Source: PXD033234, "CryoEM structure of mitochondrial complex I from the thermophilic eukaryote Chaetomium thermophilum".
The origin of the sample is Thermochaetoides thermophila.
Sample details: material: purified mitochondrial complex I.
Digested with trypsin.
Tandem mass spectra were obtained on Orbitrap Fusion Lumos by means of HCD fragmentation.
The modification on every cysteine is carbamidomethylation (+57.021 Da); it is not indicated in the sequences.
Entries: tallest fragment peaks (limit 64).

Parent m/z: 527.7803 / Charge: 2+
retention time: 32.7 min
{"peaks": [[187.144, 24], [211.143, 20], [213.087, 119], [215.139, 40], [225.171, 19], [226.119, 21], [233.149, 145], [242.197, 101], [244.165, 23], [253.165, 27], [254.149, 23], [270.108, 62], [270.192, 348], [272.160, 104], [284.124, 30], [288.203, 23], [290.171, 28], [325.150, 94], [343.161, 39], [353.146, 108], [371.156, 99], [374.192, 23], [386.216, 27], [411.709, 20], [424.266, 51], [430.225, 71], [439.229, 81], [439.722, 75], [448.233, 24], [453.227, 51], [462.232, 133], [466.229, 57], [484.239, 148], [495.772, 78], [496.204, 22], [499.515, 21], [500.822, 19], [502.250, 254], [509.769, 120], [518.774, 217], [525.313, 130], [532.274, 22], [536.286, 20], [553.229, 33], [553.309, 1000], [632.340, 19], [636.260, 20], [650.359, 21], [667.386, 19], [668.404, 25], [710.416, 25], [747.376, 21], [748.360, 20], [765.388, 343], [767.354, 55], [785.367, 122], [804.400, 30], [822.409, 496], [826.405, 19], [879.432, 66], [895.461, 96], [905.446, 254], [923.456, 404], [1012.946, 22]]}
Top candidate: RLPGEPDGTL
Certainty: near certain
Formula: C45H75N13O16
Share of listed intensity explained: 81%
Bond coverage: 7 of 9
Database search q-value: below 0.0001
Protein's organism: Chaetomium thermophilum
Labelled peaks:
553.309 b5
822.409 b8
923.456 b9
270.192 b2
765.388 b7
905.446 b9-H2O
502.250 y5
518.774 prec-H2O++
484.239 y5-H2O
233.149 y2
462.232 b9++
525.313 a5
785.367 y8
213.087 internal PD
272.160 y3-H2O
242.197 a2
371.156 internal PDGT
895.461 a9
270.108 internal PDG
767.354 y8-H2O
424.266 b4
453.227 b9-H2O++
215.139 y2-H2O
553.229 internal PGEPDG
284.124 internal PGE
804.400 b8-H2O
290.171 y3
253.165 b2-NH3
374.192 b7-H2O++
496.204 internal PGEPD
650.359 b6
747.376 b7-H2O
411.709 b8++
748.360 b7-NH3
536.286 b5-NH3
211.143 internal LP